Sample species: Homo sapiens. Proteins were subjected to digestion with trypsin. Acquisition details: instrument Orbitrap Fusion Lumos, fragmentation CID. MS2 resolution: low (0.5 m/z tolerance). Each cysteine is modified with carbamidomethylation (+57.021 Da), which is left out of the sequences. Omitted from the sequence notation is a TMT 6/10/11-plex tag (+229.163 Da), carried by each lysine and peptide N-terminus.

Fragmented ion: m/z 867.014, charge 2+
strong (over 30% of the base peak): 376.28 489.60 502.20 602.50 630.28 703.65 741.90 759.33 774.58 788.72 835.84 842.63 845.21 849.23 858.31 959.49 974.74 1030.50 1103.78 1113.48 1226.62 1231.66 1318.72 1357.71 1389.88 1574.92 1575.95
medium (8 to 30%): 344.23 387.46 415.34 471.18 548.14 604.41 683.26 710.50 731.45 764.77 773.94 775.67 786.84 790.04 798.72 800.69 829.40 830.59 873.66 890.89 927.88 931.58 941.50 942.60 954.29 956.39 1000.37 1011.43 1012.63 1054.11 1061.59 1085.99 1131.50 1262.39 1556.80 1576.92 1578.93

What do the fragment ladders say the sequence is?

Given a precursor m/z of 867.014 and a charge of 2+, the neutral mass equals 1732.013 Da.

Starting from water plus a proton (19.018), the y series reads from the C-terminus:
y1 376.28: +357.26 = K(+229.16)
y2 489.60: +113.32 = L/I
y3 602.50: +112.90 = L/I
y4 703.65: +101.15 = T
y5 774.58: +70.93 = A
y6 873.66: +99.08 = V
y7 974.74: +101.08 = T
y8 1103.78: +129.04 = E
y9 1231.66: +127.88 = Q
y10 1318.72: +87.06 = S
y11 1389.88: +71.16 = A
What is left from the last y ion to MH+: 343.14 = N with the terminal +229.16

b ladder, read from the N-terminal end, beginning with a proton (1.007):
b1 344.23: +343.22 = N with the terminal +229.16
b2 415.34: +71.11 = A
b3 502.20: +86.86 = S
b4 630.28: +128.08 = Q
b5 759.33: +129.05 = E
b7 959.49: +200.16 = possibly A + E, or L/I + S, or T + V (order not shown)
b8 1030.50: +71.01 = A
b9 1131.50: +101.00 = T
b11 1357.71: +226.21 = possibly E + P, or L/I + L/I (order not shown)
From: last b ion; to: whole peptide (MH+ - H2O); difference: 357.30 = K(+229.16)

The peptide matched here is NASQETVATILK; its mass is calculated as 1732.014 Da. The steps do not tell L from I, so the letters chosen there are not shown by the ladders.

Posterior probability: 99%
Peak assignments: 376.28 [y1]; 489.60 [y2]; 602.50 [y3]; 703.65 [y4]; 774.58 [y5]; 873.66 [y6]; 974.74 [y7]; 1103.78 [y8]; 1231.66 [y9]; 1318.72 [y10]; 1389.88 [y11]; 344.23 [b1]; 415.34 [b2]; 502.20 [b3]; 630.28 [b4]; 759.33 [b5]; 959.49 [b7]; 1030.50 [b8]; 1131.50 [b9]; 1357.71 [b11]; 941.50 [b7-H2O]; 942.60 [b7-NH3]; 1113.48 [b9-H2O]; 1226.62 [b10-H2O]; 731.45 [a5]; 858.31 [prec-H2O^2+]; 775.67 [y5 isotope]